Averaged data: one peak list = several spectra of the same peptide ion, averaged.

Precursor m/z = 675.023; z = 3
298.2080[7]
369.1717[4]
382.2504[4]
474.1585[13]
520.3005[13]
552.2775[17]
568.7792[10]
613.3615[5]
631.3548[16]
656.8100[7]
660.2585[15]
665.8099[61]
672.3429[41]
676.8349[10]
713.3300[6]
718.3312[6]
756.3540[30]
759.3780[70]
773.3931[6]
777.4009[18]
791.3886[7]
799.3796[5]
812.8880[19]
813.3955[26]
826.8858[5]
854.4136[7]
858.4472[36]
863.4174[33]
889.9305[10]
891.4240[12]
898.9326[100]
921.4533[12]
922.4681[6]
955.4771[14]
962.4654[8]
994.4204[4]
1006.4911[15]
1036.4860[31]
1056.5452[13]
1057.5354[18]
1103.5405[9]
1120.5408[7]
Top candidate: LLATLC(cam)ASHPDAAAPHLHK
Probability correct: 90%
Modifications: carbamidomethylation on C6
Intensity explained: 39%
Bond coverage: 7 of 18
Fragment annotation:
898.9326	y17++
863.4174	y16++
756.3540	y14++
813.3955	y15++ 13C
812.8880	y15++
1057.5354	y10 13C
631.3548	y5
955.4771	y18++
1056.5452	y10
889.9305	y17-H2O++
854.4136	y16-H2O++
298.2080	b3

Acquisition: The sample originates from Zea mays. Which fragmentation method? CID.